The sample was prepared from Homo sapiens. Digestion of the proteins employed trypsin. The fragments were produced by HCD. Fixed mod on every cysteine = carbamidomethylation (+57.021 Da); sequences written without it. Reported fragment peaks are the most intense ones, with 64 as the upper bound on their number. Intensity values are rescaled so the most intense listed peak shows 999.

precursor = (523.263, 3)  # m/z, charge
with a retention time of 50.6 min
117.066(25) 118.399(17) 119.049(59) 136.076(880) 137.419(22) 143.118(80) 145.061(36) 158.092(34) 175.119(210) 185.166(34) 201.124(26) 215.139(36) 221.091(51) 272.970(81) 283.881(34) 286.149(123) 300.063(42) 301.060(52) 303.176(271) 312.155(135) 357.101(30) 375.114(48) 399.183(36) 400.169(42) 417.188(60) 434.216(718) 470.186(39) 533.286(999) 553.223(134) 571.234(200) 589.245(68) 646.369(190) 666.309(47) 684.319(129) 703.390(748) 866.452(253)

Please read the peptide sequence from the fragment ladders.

Precursor: m/z 523.263; charge: 3+; neutral mass: 1566.767 Da.

y ladder from the C-terminus, baseline water + proton = 19.018:
y1 175.119: +156.101 = R
y2 303.176: +128.057 = Q
y3 434.216: +131.040 = M
y4 533.286: +99.070 = V
y5 646.369: +113.083 = L/I
y6 703.390: +57.021 = G
y7 866.452: +163.062 = Y
What remains between the final y ion and the whole peptide (MH+)? 701.32 = a gap that this step does not resolve

Series: b; read from: N-terminus; start: a proton (1.007):
b2 145.061: +144.054 = a mass that would fit G + S
b4 375.114: +230.053 = a mass that would fit D + D
b6 589.245: +214.131 = a mass that would fit L/I + T

b 589.245 plus y 866.452 differs from the neutral mass plus two protons by 113.08 = L/I

The steps fix [gap 144.054][gap 230.053][gap 214.131]LYGLVMQR, where a mass stands for residues that they leave open. L stands for leucine or isoleucine, which have the same mass.

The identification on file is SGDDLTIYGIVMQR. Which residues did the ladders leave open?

- SG: calculated 144.053, observed 144.054
- DD: calculated 230.054, observed 230.053
- LT: calculated 214.132, observed 214.131
Its calculated mass is 1566.771 Da, and the precursor gives 1566.767.

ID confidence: 99%
Peak annotations:
a2: 117.066
Imm-Y: 136.076
b2: 145.061
y1-NH3: 158.092
y1: 175.119
internal-LT: 215.139
internal-YG: 221.091
y2-NH3: 286.149
y2: 303.176
b4-H2O: 357.101
b4: 375.114
y3-NH3: 417.188
y3: 434.216
b5-H2O: 470.186
y4: 533.286
b6-H2O: 571.234
b6: 589.245
y5: 646.369
b7-H2O: 684.319
y6: 703.390
y7: 866.452